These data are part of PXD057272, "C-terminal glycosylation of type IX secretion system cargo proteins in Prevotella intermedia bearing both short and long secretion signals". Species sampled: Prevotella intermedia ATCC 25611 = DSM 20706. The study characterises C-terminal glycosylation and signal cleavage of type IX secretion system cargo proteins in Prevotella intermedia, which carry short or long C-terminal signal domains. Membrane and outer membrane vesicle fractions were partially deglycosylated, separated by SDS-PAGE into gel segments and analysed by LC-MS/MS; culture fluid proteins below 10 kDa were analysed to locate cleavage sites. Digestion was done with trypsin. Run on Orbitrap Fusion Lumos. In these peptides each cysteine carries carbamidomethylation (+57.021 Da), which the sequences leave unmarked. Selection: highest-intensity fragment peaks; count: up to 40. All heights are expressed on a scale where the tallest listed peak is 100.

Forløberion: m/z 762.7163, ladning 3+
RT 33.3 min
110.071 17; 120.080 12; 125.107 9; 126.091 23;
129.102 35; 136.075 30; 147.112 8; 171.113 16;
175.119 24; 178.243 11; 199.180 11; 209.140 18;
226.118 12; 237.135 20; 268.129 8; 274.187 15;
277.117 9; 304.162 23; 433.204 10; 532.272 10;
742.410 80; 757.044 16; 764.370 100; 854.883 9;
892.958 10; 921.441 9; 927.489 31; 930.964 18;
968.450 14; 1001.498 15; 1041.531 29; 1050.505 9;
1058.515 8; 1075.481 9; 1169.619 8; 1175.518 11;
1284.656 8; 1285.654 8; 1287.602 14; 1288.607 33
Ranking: {"(ac)-KNAAGEFELDKNGQPIVEER": "probable"}
Theoretical neutral mass: 2285.1288 Da
Error: -0.8 ppm
Assigned peaks:
110.071 17 none; 120.080 12 immonium F; 125.107 9 none; 126.091 23 none;
129.102 35 none; 136.075 30 none; 147.112 8 none; 171.113 16 b1;
175.119 24 y1; 178.243 11 none; 199.180 11 none; 209.140 18 none;
226.118 12 internal QP; 237.135 20 none; 268.129 8 b2-NH3; 274.187 15 none;
277.117 9 internal EF; 304.162 23 y2; 433.204 10 y3; 532.272 10 y4;
742.410 80 y6; 757.044 16 precursor-NH3 3+; 764.370 100 none; 854.883 9 none;
892.958 10 none; 921.441 9 none; 927.489 31 y8; 930.964 18 none;
968.450 14 none; 1001.498 15 y18 2+; 1041.531 29 y9; 1050.505 9 none;
1058.515 8 y19 2+; 1075.481 9 none; 1169.619 8 y10; 1175.518 11 none;
1284.656 8 y11; 1285.654 8 y11 13C; 1287.602 14 none; 1288.607 33 none